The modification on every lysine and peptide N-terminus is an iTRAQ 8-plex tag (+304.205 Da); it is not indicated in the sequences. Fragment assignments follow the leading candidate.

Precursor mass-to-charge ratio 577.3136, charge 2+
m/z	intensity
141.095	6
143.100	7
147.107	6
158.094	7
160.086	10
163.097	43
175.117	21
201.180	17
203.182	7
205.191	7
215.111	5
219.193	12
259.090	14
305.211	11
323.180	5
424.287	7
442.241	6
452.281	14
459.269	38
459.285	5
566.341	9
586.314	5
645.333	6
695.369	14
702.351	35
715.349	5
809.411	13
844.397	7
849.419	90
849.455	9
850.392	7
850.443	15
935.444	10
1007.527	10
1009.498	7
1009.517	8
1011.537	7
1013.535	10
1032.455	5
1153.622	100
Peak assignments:
- y1, 175.117
- y4, 459.269
- y6, 645.333
- y7, 702.351
- b1, 452.281
- b4, 695.369
- b5, 809.411
- y1-NH3, 158.094
- y2-NH3, 215.111
- y4-NH3, 442.241
- a1, 424.287
- prec, 1153.622
- whole tag, 305.211
Suggested sequence: FGADNIGR (prob. 99%)
PTMs: only the fixed ones; Formula: C43[13C]7H80N15[15N]O15; Calculated mass: 1152.6194 Da; Mass error: -5.9 ppm; Explained intensity: 45%; From protein: Cation:proton antiporter (TEU_08480, A0A097QV59); Protein positions: 192-199; Protein's organism: Thermococcus eurythermalis; Neutral mass: 1152.613 Da; Residues whose order the peaks leave open: A3-D4, I6-G7

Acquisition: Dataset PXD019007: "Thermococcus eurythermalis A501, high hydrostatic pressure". Sampled organism(s): Thermococcus eurythermalis. Experimental condition: strain: A501; material: cells; medium: Thermococcales rich medium; genome: CP008887-CP008888. Proteins were proteolysed with trypsin. Run on TripleTOF 5600.